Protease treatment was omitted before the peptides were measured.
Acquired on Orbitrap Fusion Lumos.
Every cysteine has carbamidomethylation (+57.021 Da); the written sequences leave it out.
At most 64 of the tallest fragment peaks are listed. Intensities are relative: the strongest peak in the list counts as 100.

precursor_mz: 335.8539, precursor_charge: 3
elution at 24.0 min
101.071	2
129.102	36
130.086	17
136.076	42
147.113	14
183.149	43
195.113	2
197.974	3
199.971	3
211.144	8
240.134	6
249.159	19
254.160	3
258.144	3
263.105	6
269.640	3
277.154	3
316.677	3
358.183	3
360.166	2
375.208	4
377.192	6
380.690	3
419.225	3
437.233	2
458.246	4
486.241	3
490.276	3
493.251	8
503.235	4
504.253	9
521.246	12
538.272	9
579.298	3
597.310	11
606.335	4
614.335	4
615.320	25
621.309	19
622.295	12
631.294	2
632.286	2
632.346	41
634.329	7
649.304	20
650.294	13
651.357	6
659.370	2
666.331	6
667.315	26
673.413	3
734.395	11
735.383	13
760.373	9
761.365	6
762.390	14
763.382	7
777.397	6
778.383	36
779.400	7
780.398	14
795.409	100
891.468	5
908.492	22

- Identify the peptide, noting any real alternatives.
  PLYGRGSQK - very high

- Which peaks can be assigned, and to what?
  immonium Q = 101.07, y1-H2O = 129.10, y1-NH3 = 130.09, immonium Y = 136.08, y1 = 147.11, a2 = 183.15, b2 = 211.14, int. LY-CO = 249.16, y2-NH3 = 258.14, int. LY = 277.15, y6++ = 316.68, int. GRGS = 358.18, int. YGR = 377.19, y4 = 419.23, int. LYGR = 490.28, y6-H2O = 614.34, y6-NH3 = 615.32, y6 = 632.35, y7-H2O = 777.40, y7-NH3 = 778.38, y7 = 795.41, y8-NH3 = 891.47, y8 = 908.49

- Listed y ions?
  y1, y4, y6, y7 and y8.

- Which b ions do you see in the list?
  b2.

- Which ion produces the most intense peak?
  m/z 795.409 is due to y7, that is, the last 7 residues (YGRGSQK), charge 1+.

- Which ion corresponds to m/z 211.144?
  m/z 211.144 is labelled b2, which refers to the first 2 residues (PL), charge 1+.